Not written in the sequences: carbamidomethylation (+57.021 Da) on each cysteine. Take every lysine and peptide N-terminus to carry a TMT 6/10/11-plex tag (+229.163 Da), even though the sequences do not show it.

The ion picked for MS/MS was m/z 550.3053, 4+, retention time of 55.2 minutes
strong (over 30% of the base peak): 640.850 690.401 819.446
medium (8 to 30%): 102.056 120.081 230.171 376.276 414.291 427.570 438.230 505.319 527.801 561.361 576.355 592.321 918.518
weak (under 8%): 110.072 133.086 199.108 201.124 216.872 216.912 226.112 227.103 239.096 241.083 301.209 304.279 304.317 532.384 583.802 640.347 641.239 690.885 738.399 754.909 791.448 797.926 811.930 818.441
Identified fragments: {"y1": 376.276, "y2": 505.319, "y3": 576.355, "y8²⁺": 592.321, "y9²⁺": 640.850, "y11²⁺": 754.909, "b1": 301.209, "b2": 414.291, "b3": 561.361, "b4": 690.401, "b5": 819.446, "b6": 918.518, "y8-NH3²⁺": 583.802, "a5": 791.448, "imm E": 102.056, "imm F": 120.081, "tag ion": 230.171}
Call: ALFEEVPELLTEAEK with a sodium ion in place of a proton (+21.982 Da) (unlocalised)
P(correct): 0.90
Taxon: Rattus norvegicus; Observed mass: 2197.192 Da

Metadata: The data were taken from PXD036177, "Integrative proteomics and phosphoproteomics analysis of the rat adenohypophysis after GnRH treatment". Species sampled: Rattus norvegicus. Recorded for this sample: material: adenohypophysis; multiplexed conditions: negative control and GnRH (gonadorelin) treated. Proteins were proteolysed with trypsin. The instrument in this experiment was Q Exactive HF; ions were fragmented by HCD.